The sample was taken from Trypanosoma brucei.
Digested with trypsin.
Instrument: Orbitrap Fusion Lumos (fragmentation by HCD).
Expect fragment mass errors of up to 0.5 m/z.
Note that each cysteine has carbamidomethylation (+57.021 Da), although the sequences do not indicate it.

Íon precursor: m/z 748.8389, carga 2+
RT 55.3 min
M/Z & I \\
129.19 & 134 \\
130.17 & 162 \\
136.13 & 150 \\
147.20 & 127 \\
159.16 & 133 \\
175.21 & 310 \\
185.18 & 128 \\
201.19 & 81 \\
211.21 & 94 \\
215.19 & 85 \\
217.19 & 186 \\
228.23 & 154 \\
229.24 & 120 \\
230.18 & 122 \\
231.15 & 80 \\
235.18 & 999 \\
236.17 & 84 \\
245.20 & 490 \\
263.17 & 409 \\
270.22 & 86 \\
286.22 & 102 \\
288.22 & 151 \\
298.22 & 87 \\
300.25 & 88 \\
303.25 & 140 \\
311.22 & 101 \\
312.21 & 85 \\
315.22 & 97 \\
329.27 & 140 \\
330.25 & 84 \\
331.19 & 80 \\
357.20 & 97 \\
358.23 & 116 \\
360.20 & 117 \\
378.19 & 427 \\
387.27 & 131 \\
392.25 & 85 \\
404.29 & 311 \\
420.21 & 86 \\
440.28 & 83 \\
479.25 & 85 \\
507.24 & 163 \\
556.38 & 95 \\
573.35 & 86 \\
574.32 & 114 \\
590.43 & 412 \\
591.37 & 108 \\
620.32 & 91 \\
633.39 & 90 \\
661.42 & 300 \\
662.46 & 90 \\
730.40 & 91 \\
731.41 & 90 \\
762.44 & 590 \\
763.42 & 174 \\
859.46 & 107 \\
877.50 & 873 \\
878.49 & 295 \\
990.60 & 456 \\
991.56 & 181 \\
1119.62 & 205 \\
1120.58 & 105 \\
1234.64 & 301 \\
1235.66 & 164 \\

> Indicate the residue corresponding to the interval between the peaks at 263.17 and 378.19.
The gap is 115.02, which matches aspartate (D), residue mass 115.03.

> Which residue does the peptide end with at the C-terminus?
R, that is, arginine.

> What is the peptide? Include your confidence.
DFDELDTAWTQR (prob. 99%)

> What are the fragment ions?
- 159.16: immonium W
- 175.21: y1
- 235.18: a2
- 245.20: b2-H2O
- 263.17: b2
- 286.22: y2-NH3
- 303.25: y2
- 360.20: b3-H2O
- 378.19: b3
- 387.27: y3-NH3
- 404.29: y3
- 479.25: a4
- 507.24: b4
- 573.35: y4-NH3
- 590.43: y4
- 591.37: y4 13C
- 620.32: b5
- 661.42: y5
- 662.46: y5 13C
- 762.44: y6
- 763.42: y6 13C
- 859.46: y7-H2O
- 877.50: y7
- 878.49: y7 13C
- 990.60: y8
- 991.56: y8 13C
- 1119.62: y9
- 1120.58: y9 13C
- 1234.64: y10
- 1235.66: y10 13C

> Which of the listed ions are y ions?
y1, y2, y3, y4, y5, y6, y7, y8, y9 and y10.